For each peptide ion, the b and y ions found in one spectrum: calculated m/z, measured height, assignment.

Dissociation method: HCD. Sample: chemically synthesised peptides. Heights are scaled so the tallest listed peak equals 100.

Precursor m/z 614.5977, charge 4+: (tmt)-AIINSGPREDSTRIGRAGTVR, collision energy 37
761.091 50 <b20^3+>
641.851 88 <b10^2+>
641.418 25 <b4>
587.344 62 <y11^2+>
542.964 12 <b13^3+>
527.375 25 <b3>
503.294 25 <y5>
414.291 38 <b2>
301.207 25 <b1>
175.119 100 <y1>

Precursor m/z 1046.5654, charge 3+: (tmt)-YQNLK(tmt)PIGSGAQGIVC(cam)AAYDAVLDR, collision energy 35
1822.875 7 <y18>
1422.705 21 <y13>
1365.683 9 <y12>
1252.599 36 <y11>
1153.531 34 <y10>
1105.677 40 <b5>
993.083 15 <b15^2+>
943.549 21 <b14^2+>
922.463 17 <y8>
887.007 37 <b13^2+>
858.496 27 <b12^2+>
851.426 12 <y7>
794.467 23 <b11^2+>
758.948 19 <b10^2+>
748.419 24 <b4>
730.437 10 <b9^2+>
686.921 13 <b8^2+>
658.411 28 <b7^2+>
635.335 26 <b3>
601.869 7 <b6^2+>
573.336 100 <y5>
553.342 82 <b5^2+>
521.292 22 <b2>
502.298 7 <y4>
403.230 8 <y3>
393.234 24 <b1>
290.146 7 <y2>
175.119 90 <y1>

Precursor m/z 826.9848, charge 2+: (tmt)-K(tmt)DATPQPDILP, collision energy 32
1424.815 1 <b9>
1311.731 3 <b8>
1099.651 9 <b6>
874.540 9 <b4>
773.492 2 <b3>
769.453 29 <b10^2+>
712.911 55 <b9^2+>
702.455 3 <b2>
656.369 100 <b8^2+>
598.856 1 <b7^2+>
587.428 1 <b1>
550.329 27 <b6^2+>
229.155 4 <y2>
116.071 3 <y1>

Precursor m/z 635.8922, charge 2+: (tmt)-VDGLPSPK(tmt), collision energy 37
942.546 17 <y7>
827.519 26 <y6>
798.456 15 <b6>
711.424 5 <b5>
657.413 100 <y4>
614.371 68 <b4>
560.361 11 <y3>
501.287 48 <b3>
473.328 81 <y2>
444.266 53 <b2>
376.276 8 <y1>
329.239 22 <b1>

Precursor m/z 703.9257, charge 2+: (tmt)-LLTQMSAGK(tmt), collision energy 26
1064.597 78 <y8>
1031.576 15 <b8>
974.554 18 <b7>
951.513 86 <y7>
903.517 18 <b6>
850.465 37 <y6>
816.485 38 <b5>
722.407 46 <y5>
685.445 42 <b4>
591.366 56 <y4>
557.386 40 <b3>
504.334 28 <y3>
456.338 77 <b2>
433.297 35 <y2>
376.276 23 <y1>
343.254 100 <b1>

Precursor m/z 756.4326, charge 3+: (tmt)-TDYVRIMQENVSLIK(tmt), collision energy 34
1290.729 3 <y9>
1159.688 5 <y8>
1031.630 8 <y7>
969.040 16 <y14^2+>
946.511 24 <b14^2+>
911.527 62 <y13^2+>
902.587 21 <y6>
889.969 33 <b13^2+>
833.427 43 <b12^2+>
829.995 6 <y12^2+>
789.911 49 <b11^2+>
788.544 19 <y5>
780.461 3 <y11^2+>
740.377 68 <b10^2+>
708.377 11 <b4>
689.476 87 <y4>
683.355 43 <b9^2+>
618.834 6 <b8^2+>
609.308 10 <b3>
602.444 29 <y3>
554.805 8 <b7^2+>
489.360 54 <y2>
489.285 5 <b6^2+>
446.245 62 <b2>
432.742 16 <b5^2+>
376.276 100 <y1>
331.218 11 <b1>

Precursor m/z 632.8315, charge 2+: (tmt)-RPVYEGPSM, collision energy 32
1115.605 11 <b8>
931.520 80 <b6>
879.392 13 <y8>
874.498 43 <b5>
745.456 22 <b4>
683.271 6 <y6>
582.393 9 <b3>
558.306 100 <b8^2+>
520.207 4 <y5>
514.790 62 <b7^2+>
466.264 46 <b6^2+>
437.753 81 <b5^2+>
391.165 22 <y4>
386.271 28 <b1>
373.232 11 <b4^2+>
334.143 42 <y3>
237.090 12 <y2>
150.058 11 <y1>

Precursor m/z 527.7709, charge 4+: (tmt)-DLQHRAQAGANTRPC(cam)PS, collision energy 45
902.415 3 <y8>
831.378 12 <y7>
746.895 9 <b12^2+>
723.399 10 <b4>
717.335 13 <y6>
696.371 26 <b11^2+>
693.339 1 <y13^2+>
639.349 21 <b10^2+>
635.994 5 <b15^3+>
616.287 6 <y5>
603.831 69 <b9^2+>
586.340 38 <b3>
582.650 13 <b14^3+>
575.320 20 <b8^2+>
550.299 22 <b13^3+>
539.801 56 <b7^2+>
475.772 23 <b6^2+>
460.186 5 <y4>
458.281 24 <b2>
440.254 29 <b5^2+>
426.569 1 <b10^3+>
402.890 7 <b9^3+>
383.882 8 <b8^3+>
363.133 4 <y3>
362.203 7 <b4^2+>
360.203 29 <b7^3+>
345.197 67 <b1>
317.517 5 <b6^3+>
293.838 8 <b5^3+>
203.103 100 <y2>
106.050 2 <y1>

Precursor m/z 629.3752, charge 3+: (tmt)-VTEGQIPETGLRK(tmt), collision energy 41
1557.880 5 <y12>
1456.832 3 <y11>
1354.742 2 <b11>
1327.790 9 <y10>
1270.768 3 <y9>
1142.709 9 <y8>
1083.588 6 <b8>
1029.625 84 <y7>
932.573 5 <y6>
857.493 39 <b6>
803.530 12 <y5>
779.444 29 <y12^2+>
755.925 4 <b12^2+>
744.409 100 <b5>
728.920 8 <y11^2+>
702.482 4 <y4>
664.398 19 <y10^2+>
635.888 2 <y9^2+>
616.350 32 <b4>
571.858 8 <y8^2+>
559.329 31 <b3>
532.377 1 <y2>
515.316 33 <y7^2+>
466.790 1 <y6^2+>
430.286 19 <b2>
402.269 57 <y5^2+>
376.276 35 <y1>
351.745 5 <y4^2+>
329.239 42 <b1>
323.234 2 <y3^2+>
266.692 2 <y2^2+>

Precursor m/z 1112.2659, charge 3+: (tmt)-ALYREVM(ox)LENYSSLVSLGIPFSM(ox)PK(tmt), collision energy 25
1321.739 10 <y10>
1192.640 90 <b19^2+>
1136.098 50 <b18^2+>
1121.623 30 <y8>
1107.588 20 <b17^2+>
1051.046 20 <b16^2+>
1007.529 40 <b15^2+>
957.995 10 <b14^2+>
951.517 100 <y6>
476.262 30 <y6^2+>
473.328 10 <y2>

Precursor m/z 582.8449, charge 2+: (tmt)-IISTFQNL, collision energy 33
1033.588 6 <b7>
919.545 47 <b6>
791.486 62 <b5>
644.418 100 <b4>
543.370 21 <b3>
456.338 22 <b2>
374.203 4 <y3>
343.254 25 <b1>
246.145 30 <y2>
132.102 7 <y1>

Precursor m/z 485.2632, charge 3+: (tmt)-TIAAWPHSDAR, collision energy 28
868.406 2 <y7>
772.456 35 <b5>
682.327 56 <y6>
604.817 19 <b9^2+>
586.376 100 <b4>
585.274 27 <y5>
547.303 2 <b8^2+>
515.339 23 <b3>
503.787 5 <b7^2+>
448.215 23 <y4>
444.302 7 <b2>
434.707 3 <y7^2+>
361.183 2 <y3>
341.667 67 <y6^2+>
331.218 3 <b1>
293.141 19 <y5^2+>
246.156 50 <y2>
175.119 3 <y1>

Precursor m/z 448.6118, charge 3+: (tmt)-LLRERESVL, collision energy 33
732.389 12 <y6>
606.867 9 <b8^2+>
603.346 12 <y5>
557.333 12 <b7^2+>
513.817 6 <b6^2+>
501.291 12 <y8^2+>
456.338 12 <b2>
444.749 6 <y7^2+>
371.245 15 <b4^2+>
343.254 15 <b1>
306.723 26 <b3^2+>
231.170 9 <y2>
132.102 100 <y1>

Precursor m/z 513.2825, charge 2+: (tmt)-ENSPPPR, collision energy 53
667.352 8 <y6>
560.288 100 <b3>
473.256 63 <b2>
466.277 36 <y4>
369.224 12 <y3>
359.213 33 <b1>
272.172 11 <y2>
175.119 39 <y1>